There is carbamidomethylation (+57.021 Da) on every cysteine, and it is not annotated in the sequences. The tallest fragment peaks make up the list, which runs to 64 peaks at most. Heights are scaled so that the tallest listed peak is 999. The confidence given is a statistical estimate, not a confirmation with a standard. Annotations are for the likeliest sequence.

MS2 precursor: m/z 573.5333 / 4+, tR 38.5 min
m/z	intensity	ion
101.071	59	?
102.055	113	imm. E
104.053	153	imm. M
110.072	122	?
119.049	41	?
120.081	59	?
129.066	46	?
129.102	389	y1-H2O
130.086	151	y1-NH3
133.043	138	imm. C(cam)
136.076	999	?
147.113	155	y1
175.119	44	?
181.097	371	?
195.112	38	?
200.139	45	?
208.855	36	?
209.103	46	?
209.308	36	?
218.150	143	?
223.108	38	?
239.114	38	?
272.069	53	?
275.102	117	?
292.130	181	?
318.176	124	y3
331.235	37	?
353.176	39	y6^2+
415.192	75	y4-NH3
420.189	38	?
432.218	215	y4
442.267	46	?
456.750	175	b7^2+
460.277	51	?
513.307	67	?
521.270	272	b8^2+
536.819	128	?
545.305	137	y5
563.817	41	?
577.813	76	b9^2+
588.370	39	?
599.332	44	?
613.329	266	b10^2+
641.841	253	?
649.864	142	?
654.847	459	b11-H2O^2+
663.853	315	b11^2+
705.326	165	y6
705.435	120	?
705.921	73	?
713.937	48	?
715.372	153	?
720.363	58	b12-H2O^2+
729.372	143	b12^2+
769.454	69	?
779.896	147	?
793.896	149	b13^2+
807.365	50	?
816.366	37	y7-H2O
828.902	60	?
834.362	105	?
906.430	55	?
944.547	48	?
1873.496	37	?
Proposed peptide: IIREREDEIATMECINNGK
Estimated probability: 99%
Mods: only the fixed ones
Formula: C93H159N29O34S2
Monoisotopic mass: 2290.1046 Da
Cleavages seen: 11 of 18
From protein: 4-trimethylaminobutyraldehyde dehydrogenase (ALDH9A1, P49189)
Residues: 83-101
Protein's organism: Homo sapiens
Measured neutral mass: 2290.104 Da
Likely interfering peptide: YQQLIKENLKEIAK, charge 3, m/z 573.33; its peaks: y2 218.150, b2 292.130, y3 331.235, b3 420.189, y4 460.277, y5 588.370

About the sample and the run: This sample is of Homo sapiens origin. Experimental condition: run type: fraction series; material: kidney cortex biopsy, pooled; fraction: gel slice 13. The protein sample was treated with trypsin for digestion. Acquisition instrument: Q Exactive HF.